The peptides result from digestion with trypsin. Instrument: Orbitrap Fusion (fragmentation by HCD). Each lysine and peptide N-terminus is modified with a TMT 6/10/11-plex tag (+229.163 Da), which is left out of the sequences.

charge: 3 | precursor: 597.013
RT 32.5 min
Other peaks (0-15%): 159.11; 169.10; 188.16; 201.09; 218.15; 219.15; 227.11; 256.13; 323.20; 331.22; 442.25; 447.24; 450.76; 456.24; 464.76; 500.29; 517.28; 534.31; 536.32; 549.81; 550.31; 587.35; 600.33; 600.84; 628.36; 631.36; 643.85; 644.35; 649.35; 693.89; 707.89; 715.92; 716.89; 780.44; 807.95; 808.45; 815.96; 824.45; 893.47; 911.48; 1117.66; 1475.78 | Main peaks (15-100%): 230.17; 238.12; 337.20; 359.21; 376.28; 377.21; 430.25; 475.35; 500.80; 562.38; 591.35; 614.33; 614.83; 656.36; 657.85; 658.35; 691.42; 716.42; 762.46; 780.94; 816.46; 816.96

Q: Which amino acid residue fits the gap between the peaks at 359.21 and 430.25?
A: The peaks are 71.04 apart, matching alanine (A) with residue mass 71.04.

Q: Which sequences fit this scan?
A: EASRPASVAESVK (0.99)

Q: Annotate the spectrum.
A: 376.28 = y1, 475.35 = y2, 562.38 = y3, 691.42 = y4, 762.46 = y5, 715.92 = y12^2, 359.21 = b1, 430.25 = b2, 517.28 = b3, 337.20 = b4^2, 464.76 = b7^2, 549.81 = b9^2, 614.33 = b10^2, 657.85 = b11^2, 550.31 = y9-NH3^2, 628.36 = y10-NH3^2, 656.36 = b4-NH3, 377.21 = b5-NH3^2, 824.45 = b6-NH3, 911.48 = b7-NH3, 456.24 = b7-NH3^2, 331.22 = a1, 169.10 = int. PA, 201.09 = int. AE, 238.12 = int. PAS-H2O, 256.13 = int. PAS, 230.17 = cleaved tag, 614.83 = b10^2 M+1, 658.35 = b11^2 M+1